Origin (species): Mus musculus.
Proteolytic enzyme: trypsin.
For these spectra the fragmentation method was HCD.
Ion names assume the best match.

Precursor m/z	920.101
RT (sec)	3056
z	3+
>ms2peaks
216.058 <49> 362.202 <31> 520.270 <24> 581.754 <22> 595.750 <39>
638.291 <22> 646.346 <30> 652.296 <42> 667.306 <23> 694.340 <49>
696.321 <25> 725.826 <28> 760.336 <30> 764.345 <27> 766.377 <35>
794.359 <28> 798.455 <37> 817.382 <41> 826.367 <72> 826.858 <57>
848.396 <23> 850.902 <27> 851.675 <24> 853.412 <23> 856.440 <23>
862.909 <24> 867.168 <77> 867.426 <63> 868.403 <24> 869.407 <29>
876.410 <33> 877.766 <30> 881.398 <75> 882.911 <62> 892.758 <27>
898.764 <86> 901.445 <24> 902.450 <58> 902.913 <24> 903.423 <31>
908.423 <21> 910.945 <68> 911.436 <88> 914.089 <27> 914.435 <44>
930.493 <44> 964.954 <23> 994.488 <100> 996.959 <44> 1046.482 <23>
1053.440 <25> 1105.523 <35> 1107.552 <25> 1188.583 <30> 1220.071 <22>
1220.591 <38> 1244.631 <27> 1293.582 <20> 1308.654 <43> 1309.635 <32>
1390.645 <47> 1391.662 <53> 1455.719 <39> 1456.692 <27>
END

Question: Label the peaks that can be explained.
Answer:
994.488 → y9
898.764 → p-64(3+)
881.398 → y8
826.367 → b14(2+)
882.911 → b15(2+)
914.435 → p-17(3+)
996.959 → b17(2+)
1308.654 → y12
652.296 → b11(2+)
595.750 → b10(2+)
1455.719 → y13
766.377 → y7
1105.523 → y19(2+)
362.202 → y3
760.336 → b13-18(2+)
725.826 → b12(2+)
914.089 → p-18(3+)
1107.552 → y10
1053.440 → b9
520.270 → y5
1046.482 → b18(2+)
667.306 → y6
1220.071 → y21(2+)
1293.582 → y22(2+)

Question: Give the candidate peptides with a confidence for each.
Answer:
- ATM(ox)TQTEHHHLFSNILDVM(ox)SASQK | 0.99

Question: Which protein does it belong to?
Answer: Rho guanine nucleotide exchange factor 16 (Arhgef16, Q3U5C8), residues 322 to 345.

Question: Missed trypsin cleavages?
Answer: Zero.

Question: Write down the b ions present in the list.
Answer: b9, b10, b11, b12, b14, b15, b17 and b18.

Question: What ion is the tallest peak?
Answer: The signal at m/z 994.488 is annotated y9: the last 9 residues (LDVMSASQK), charge 1+.